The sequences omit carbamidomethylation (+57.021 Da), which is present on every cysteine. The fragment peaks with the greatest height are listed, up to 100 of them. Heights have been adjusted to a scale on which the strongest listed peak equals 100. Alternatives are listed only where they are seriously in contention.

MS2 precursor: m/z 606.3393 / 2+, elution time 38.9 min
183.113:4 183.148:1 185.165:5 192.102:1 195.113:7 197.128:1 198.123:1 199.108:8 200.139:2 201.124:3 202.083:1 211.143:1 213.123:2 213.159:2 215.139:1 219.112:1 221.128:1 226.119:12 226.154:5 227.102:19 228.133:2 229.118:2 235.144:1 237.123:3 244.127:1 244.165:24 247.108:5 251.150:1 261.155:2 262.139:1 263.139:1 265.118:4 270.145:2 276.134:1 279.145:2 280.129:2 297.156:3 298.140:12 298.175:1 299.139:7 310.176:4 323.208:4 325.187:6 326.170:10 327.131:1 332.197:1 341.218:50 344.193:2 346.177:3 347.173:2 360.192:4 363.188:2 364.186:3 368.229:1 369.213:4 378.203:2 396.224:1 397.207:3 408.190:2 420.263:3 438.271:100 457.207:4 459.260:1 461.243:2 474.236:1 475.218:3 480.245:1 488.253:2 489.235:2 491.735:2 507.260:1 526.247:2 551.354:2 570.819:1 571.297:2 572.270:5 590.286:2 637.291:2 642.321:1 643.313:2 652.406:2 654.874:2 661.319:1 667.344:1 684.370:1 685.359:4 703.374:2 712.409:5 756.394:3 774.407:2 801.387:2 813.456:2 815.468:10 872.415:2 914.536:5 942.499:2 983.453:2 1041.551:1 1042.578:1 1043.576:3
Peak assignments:
244.165 y2 +PK
341.218 y3 +P
438.271 y4 +P
551.354 y5 +I
652.406 y6 +T
815.468 y7 +Y
914.536 y8 +V
1043.576 y9 +Q[Deamidated]
570.819 y10^2 +P
298.140 b3 +APQ[Deamidated]
397.207 b4 +V
661.319 b6 +YT
774.407 b7 +I
226.154 y2-H2O
323.208 y3-H2O
420.263 y4-H2O
280.129 b3-H2O
643.313 b6-H2O
756.394 b7-H2O
270.145 a3
369.213 a4
183.148 internal-IP-CO
195.113 internal-PP
197.128 internal-TI-H2O
199.108 internal-PQ[Deamidated]-CO
201.124 internal-Q[Deamidated]V-CO
211.143 internal-IP
215.139 internal-TI
227.102 internal-PQ[Deamidated]
229.118 internal-Q[Deamidated]V
235.144 internal-VY-CO
237.123 internal-YT-CO
247.108 internal-YT-H2O
263.139 internal-VY
265.118 internal-YT
326.170 internal-PQ[Deamidated]V
346.177 internal-VYT-H2O
360.192 internal-YTI-H2O
364.186 internal-VYT
378.203 internal-YTI
489.235 internal-PQ[Deamidated]VY
590.286 internal-PQ[Deamidated]VYT
Proposed peptides:
#1 APQ[Deamidated]VYTIPPPK 99%
Error: +3.5 ppm | Backbone bonds with an ion: 9 of 10 | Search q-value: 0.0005 | Measured neutral mass: 1210.664 Da

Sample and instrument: Proteins were cut into peptides with trypsin. Setup: Q Exactive, HCD.